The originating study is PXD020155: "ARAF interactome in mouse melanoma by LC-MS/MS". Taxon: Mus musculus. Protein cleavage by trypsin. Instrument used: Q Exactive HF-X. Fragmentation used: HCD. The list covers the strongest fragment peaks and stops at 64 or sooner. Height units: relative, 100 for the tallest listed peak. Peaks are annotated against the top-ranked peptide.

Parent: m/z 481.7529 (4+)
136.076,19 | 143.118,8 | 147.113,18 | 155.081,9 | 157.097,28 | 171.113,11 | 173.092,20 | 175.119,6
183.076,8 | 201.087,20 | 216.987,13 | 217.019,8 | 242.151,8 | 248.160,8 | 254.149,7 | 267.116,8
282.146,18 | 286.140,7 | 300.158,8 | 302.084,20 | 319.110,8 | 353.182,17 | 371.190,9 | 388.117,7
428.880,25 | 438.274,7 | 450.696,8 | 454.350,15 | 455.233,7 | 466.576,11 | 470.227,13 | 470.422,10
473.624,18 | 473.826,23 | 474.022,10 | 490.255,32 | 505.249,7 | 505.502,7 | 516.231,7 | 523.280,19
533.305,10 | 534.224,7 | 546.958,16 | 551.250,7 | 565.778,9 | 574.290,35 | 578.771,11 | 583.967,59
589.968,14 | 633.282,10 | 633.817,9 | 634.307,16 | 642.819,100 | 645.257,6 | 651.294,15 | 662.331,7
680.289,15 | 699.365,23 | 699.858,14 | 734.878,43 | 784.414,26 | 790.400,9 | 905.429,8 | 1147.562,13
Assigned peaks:
642.819: y11^2+
734.878: y13^2+
574.290: y10^2+
490.255: y13^3+
157.097: b2
784.414: y14^2+
428.880: y11^3+
699.365: y12^2+
173.092: internal-EA-CO
201.087: internal-EA
523.280: y14^3+
147.113: y1
282.146: internal-VEA-H2O
546.958: y15^3+
634.307: y11-NH3^2+
589.968: y16^3+
1147.562: y10
171.113: internal-AV
466.576: y12^3+
533.305: y4
565.778: y10-NH3^2+
633.817: y11-H2O^2+
371.190: internal-EAVA
790.400: y6
242.151: internal-AVA
143.118: internal-AV-CO
248.160: y2
183.076: internal-EA-H2O
300.158: internal-VEA
905.429: y7
286.140: b3
Sequences that fit:
- GVEAVAIHGGKDQEERTK | 0.99
Calculated monoisotopic mass: 1922.9810 Da | Explained intensity: 59% | Bond coverage: 12 of 17 | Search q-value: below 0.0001 | Protein match: Probable ATP-dependent RNA helicase DDX41 (Ddx41, Q91VN6) | Species: Mus musculus | Stretches of unproven order: G1-V2, G9-K11, Q13-E14, E15-R16